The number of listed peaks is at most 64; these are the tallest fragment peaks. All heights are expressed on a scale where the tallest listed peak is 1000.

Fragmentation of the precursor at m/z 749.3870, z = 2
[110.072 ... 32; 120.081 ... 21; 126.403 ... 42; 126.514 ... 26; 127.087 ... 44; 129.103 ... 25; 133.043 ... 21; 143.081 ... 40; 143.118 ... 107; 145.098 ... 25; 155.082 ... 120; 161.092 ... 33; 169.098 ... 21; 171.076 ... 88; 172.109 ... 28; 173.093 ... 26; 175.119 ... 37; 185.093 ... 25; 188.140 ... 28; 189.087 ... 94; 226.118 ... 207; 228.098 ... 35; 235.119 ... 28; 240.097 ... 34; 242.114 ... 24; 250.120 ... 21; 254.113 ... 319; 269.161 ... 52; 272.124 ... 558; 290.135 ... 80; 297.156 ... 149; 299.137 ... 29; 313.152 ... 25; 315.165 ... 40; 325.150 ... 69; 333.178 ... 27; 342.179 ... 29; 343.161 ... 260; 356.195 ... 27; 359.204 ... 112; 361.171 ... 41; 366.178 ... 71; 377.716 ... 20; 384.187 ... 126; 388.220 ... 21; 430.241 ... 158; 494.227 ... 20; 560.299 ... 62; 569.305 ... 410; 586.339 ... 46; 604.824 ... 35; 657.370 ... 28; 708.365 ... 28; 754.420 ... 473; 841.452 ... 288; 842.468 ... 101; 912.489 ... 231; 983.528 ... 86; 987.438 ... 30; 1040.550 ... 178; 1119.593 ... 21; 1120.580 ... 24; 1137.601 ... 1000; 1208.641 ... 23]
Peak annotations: 175.119 -> y1, 359.204 -> y3, 430.241 -> y4, 657.370 -> y7, 754.420 -> y8, 377.716 -> y8²⁺, 841.452 -> y9, 912.489 -> y10, 983.528 -> y11, 1040.550 -> y12, 1137.601 -> y13, 569.305 -> y13²⁺, 1208.641 -> y14, 604.824 -> y14²⁺, 189.087 -> b2, 290.135 -> b3, 361.171 -> b4, 342.179 -> y3-NH3, 1119.593 -> y13-H2O, 1120.580 -> y13-NH3, 560.299 -> y13-H2O²⁺, 171.076 -> b2-H2O, 272.124 -> b3-H2O, 343.161 -> b4-H2O, 161.092 -> a2, 333.178 -> a4, 127.087 -> int PG-CO, 143.081 -> int AA, 145.098 -> int TA-CO, 155.082 -> int PG, 169.098 -> int AP, 173.093 -> int TA, 185.093 -> int SP, 226.118 -> int APG, 297.156 -> int APGA, 313.152 -> int SPAG, 384.187 -> int PGAAS
Putative IDs: {"STTAPGAASPAGVAPSR": 0.99}
Modifications: none
Chemical formula: C62H104N20O23
Monoisotopic mass: 1496.7583 Da
Error: +0.8 ppm
Bond coverage: 12 of 16
Neutral mass: 1496.759 Da

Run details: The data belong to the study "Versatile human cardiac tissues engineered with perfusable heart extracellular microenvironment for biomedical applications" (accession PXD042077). Sample species: Sus scrofa domesticus. Decellularized porcine heart extracellular matrix (HEM) hydrogel, used as a scaffold for engineered human cardiac tissues, was profiled by bottom-up proteomics. The design tests reproducibility across production batches from one donor (A#1–A#3) and across different donor hearts (A, B, C). Experimental condition: material: decellularized heart extracellular matrix hydrogel. The enzyme used for digestion was trypsin. Measured on Q Exactive HF (HCD).